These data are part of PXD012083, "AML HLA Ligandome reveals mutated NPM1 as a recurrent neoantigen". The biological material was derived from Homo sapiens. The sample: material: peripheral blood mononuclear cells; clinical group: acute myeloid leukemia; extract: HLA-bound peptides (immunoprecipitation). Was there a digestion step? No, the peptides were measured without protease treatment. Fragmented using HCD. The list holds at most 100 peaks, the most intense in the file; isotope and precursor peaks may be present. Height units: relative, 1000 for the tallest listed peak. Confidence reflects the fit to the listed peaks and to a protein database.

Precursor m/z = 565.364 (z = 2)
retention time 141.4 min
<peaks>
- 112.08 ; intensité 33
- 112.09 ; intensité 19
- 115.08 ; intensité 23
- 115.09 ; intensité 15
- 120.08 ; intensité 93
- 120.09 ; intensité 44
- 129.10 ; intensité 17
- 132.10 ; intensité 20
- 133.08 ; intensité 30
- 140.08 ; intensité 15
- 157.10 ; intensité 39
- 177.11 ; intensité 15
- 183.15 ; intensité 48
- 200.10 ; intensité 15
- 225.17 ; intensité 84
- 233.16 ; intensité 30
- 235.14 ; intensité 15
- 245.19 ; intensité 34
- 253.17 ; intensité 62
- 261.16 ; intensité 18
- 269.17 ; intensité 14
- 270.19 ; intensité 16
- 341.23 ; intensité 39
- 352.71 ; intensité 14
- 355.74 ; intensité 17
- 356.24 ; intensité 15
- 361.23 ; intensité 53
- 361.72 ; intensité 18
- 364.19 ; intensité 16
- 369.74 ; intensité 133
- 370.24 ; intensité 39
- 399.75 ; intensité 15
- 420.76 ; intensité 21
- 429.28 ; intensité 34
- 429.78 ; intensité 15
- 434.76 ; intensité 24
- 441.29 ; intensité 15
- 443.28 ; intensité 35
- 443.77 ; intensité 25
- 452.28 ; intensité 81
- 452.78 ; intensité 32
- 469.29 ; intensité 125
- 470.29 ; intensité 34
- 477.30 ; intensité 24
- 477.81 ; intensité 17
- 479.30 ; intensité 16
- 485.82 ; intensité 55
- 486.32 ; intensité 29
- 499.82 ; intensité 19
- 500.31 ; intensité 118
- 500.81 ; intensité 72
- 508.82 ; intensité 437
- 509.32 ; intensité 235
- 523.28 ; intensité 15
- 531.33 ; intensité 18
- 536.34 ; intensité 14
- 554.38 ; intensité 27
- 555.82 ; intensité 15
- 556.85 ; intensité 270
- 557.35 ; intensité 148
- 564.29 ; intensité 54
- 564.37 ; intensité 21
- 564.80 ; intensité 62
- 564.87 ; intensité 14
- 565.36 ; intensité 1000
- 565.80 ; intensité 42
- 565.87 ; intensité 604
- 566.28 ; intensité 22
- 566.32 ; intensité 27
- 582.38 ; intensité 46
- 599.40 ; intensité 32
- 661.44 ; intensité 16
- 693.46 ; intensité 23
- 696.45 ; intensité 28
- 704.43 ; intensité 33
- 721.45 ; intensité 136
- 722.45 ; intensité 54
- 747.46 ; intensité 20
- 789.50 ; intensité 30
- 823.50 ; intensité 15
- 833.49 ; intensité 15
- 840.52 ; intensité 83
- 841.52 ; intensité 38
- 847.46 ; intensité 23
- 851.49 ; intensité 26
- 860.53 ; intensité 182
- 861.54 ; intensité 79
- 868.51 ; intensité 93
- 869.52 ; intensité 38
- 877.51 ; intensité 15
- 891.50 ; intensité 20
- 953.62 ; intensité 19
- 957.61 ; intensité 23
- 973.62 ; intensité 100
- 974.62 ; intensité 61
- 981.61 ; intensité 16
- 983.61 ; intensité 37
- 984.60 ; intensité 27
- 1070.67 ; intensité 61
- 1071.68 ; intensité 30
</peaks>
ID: RIAQLRFLL - 0.99
Modified residues: none | Monoisotopic mass: 1128.7131 Da | Bond coverage: 8 of 8 | Taxon: Homo sapiens | Precursor neutral mass: 1128.713 Da | Order not fixed by the main ion series: none
Explained peaks: 235.14 (b4++), 245.19 (y2), 253.17 (b2-NH3), 270.19 (b2), 341.23 (b3), 361.23 (b6-NH3++), 369.74 (b6++), 370.24 (b6++ M+1), 434.76 (b7-NH3++), 441.29 (a4), 443.28 (b7++), 443.77 (b7++ M+1), 469.29 (b4), 470.29 (b4 M+1), 499.82 (b8++), 531.33 (y4-NH3), 554.38 (a5), 556.85 (precursor-NH3++), 557.35 (precursor-NH3++ M+1), 565.36 (precursor++), 565.87 (precursor++ M+1), 582.38 (b5), 661.44 (y5), 721.45 (b6-NH3), 722.45 (b6-NH3 M+1), 789.50 (y6), 860.53 (y7), 861.54 (y7 M+1), 868.51 (b7-NH3), 869.52 (b7-NH3 M+1), 973.62 (y8), 974.62 (y8 M+1), 981.61 (b8-NH3)